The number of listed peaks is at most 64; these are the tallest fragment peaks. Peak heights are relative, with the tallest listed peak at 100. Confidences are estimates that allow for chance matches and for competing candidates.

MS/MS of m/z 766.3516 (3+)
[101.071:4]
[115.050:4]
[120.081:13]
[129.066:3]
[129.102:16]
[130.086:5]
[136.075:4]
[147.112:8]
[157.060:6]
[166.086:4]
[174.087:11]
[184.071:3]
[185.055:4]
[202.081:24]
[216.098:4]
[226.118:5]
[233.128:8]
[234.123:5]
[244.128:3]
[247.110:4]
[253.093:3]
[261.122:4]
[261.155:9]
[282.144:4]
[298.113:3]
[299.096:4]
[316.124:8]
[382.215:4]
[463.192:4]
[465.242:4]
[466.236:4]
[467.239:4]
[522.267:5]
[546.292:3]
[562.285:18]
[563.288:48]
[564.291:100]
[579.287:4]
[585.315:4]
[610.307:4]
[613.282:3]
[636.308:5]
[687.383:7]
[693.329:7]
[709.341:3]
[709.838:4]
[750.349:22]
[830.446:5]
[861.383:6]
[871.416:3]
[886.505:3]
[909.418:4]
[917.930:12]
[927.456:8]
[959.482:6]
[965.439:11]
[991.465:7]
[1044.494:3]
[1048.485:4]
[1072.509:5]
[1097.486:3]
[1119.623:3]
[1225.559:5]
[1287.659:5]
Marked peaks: 147.112 = y_1 +K | 261.155 = y_2 +N | 465.242 = y_4 +GF | 233.128 = y_4^2 | 522.267 = y_5 +G | 579.287 = y_6 +G | 636.308 = y_7 +G | 693.329 = y_8 +G | 750.349 = y_9 +G | 965.439 = y_11 +SQ | 1225.559 = y_13 +PY | 613.282 = y_13^2 | 917.930 = y_19^2 | 991.465 = y_20^2 +F | 1048.485 = y_21^2 +N | 202.081 = b_2 +NS | 316.124 = b_3 +N | 463.192 = b_4 +F | 129.102 = y_1-18 | 130.086 = y_1-17 | 244.128 = y_2-17 | 861.383 = y_10-17 | 909.418 = y_19-17^2 | 184.071 = b_2-18 | 185.055 = b_2-17 | 298.113 = b_3-18 | 299.096 = b_3-17 | 174.087 = a_2 | 115.050 = internal-GG | 216.098 = internal-SQ | 261.122 = internal-PY | 101.071 = Q immonium | 120.081 = F immonium | 136.075 = Y immonium
Possible identities:
  NSNFGNNRPAPYSQGGGGGGFNK (confident, 99%)
Mods: none
Calculated mass: 2296.0370 Da
Error: -1.7 ppm
Bonds covered: 13 of 22
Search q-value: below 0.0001
Organism: Drosophila melanogaster
Neutral mass: 2296.033 Da
Order not fixed by the main ion series: N1-S2, G5-A10, P11-Y12, S13-Q14, G20-F21

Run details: organism=Drosophila melanogaster. The peptides result from digestion with trypsin. Fragment spectra were generated by HCD and measured on Q Exactive.